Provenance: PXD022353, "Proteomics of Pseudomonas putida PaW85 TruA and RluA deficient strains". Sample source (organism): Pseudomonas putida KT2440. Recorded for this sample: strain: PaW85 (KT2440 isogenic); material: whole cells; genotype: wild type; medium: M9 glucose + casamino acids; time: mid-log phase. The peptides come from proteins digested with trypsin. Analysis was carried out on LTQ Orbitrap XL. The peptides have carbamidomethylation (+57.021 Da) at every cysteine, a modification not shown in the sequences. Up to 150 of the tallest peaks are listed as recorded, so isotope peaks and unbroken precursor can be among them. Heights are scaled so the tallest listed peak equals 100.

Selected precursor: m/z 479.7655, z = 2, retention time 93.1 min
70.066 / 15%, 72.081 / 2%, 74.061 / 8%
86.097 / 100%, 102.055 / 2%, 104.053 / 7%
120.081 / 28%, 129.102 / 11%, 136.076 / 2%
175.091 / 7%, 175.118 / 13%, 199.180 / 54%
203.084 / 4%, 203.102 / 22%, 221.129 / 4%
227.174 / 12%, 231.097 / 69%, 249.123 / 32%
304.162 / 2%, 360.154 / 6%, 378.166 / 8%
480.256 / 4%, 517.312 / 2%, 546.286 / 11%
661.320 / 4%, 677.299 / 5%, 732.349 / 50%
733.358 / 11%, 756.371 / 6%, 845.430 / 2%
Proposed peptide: LIADLEER
P(correct): 99%
Elemental formula: C41H71N11O15
Theoretical neutral mass: 957.5131 Da
Bonds covered: 5 of 7
From protein: Transcriptional regulator, LysR family (PP_4460, Q88EK2)
Species: Pseudomonas putida
Annotated peaks:
86.097 imm. L/I
199.180 a2
732.349 y6
175.118 y1
227.174 b2
546.286 y4
733.358 y6 13C
102.055 imm. E
845.430 y7
304.162 y2